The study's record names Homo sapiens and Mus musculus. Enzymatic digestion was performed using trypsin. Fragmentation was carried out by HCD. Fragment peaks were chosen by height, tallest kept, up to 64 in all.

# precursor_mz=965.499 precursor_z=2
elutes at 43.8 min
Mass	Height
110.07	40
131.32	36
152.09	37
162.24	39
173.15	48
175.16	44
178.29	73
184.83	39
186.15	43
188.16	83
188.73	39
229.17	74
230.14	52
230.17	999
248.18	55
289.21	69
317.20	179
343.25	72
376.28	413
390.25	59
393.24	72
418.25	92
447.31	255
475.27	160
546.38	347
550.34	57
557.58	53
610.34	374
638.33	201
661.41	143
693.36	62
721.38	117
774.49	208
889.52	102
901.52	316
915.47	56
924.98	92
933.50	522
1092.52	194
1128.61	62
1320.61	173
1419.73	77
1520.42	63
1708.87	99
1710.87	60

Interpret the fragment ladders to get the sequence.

The 2+ precursor at m/z 965.499 corresponds to a neutral mass of 1928.983 Da.

y ions in order from the C-terminus, measured from water plus a proton (19.018):
y1 376.28: +357.26 = K(+229.16)
y2 447.31: +71.03 = A
y3 546.38: +99.07 = V
y4 661.41: +115.03 = D
y5 774.49: +113.08 = L/I
y6 889.52: +115.03 = D
Intact peptide (MH+) less the final y ion: 1040.47 = a gap that this step does not resolve

b ladder, read from the N-terminal end, beginning with a proton (1.007):
b1 317.20: +316.19 = S with the terminal +229.16
b2 418.25: +101.05 = T
b3 475.27: +57.02 = G
b4 638.33: +163.06 = Y

Across the two ladders, b 638.33 to the complement of y 889.52: 403.15 = a gap that this step does not resolve

These singly charged ions give only part of the sequence: [TMT6plex]-STGY[403.15 Da]DLDVAK[TMT6plex]. Any L could be I.

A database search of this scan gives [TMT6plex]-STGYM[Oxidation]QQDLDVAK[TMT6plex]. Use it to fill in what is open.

403.15 Da is M[Oxidation]QQ, whose residues add up to 403.153.
Total: 1928.992 Da calculated, 1928.983 Da from the precursor.

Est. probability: 99%
Fragment matches:
- 230.17: tag ion
- 289.21: a1
- 317.20: b1
- 376.28: y1
- 390.25: a2
- 418.25: b2
- 447.31: y2
- 475.27: b3
- 546.38: y3
- 610.34: a4
- 638.33: b4
- 661.41: y4
- 721.38: b5-CH4SO
- 774.49: y5
- 889.52: y6
- 933.50: parent-CH4SO(2+)
- 1092.52: b8-CH4SO
- 1128.61: y8-NH3